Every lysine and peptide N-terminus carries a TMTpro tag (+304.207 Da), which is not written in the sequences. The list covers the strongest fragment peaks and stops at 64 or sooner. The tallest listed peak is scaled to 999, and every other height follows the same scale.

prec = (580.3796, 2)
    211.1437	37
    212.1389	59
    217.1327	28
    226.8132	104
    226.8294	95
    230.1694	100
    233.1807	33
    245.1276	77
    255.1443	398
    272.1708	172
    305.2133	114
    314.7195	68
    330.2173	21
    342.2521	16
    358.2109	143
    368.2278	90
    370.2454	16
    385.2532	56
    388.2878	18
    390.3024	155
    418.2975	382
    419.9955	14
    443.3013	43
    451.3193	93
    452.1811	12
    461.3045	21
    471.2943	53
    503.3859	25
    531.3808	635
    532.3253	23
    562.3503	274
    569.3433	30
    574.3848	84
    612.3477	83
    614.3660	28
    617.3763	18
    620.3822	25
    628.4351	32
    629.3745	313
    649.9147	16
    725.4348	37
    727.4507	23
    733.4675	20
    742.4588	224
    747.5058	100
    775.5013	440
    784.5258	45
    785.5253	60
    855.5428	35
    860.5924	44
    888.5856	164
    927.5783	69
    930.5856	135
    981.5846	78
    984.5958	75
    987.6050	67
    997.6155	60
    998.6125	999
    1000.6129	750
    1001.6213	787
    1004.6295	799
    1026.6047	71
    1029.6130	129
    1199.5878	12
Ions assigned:
272.17: y2 +PR
385.25: y3 +L
532.33: y4 +F
629.37: y5 +P
742.46: y6 +L
418.30: b1 +I
531.38: b2 +L
628.44: b3 +P
775.50: b4 +F
888.59: b5 +L
255.14: y2-17
368.23: y3-17
612.35: y5-17
725.43: y6-17
390.30: a1
503.39: a2
747.51: a4
860.59: a5
358.21: internal LPF
471.29: internal LPFL
305.21: whole tag
Rank 1: ILPFLPR
How sure: 99%
Theoretical neutral mass: 1158.7450 Da; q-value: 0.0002; Protein: Flagellar protein FliL (fliL, Q6MPP4); Protein's organism: Bdellovibrio bacteriovorus; Observed mass: 1158.745 Da

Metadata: The sample is from Bdellovibrio bacteriovorus HD100. The sample: strain: HD100 and K-12 MG1655; material: cell pellet; genotype: wild type; medium: Ca/HEPES buffer. The protease here was trypsin. Acquisition instrument: Orbitrap Fusion Lumos.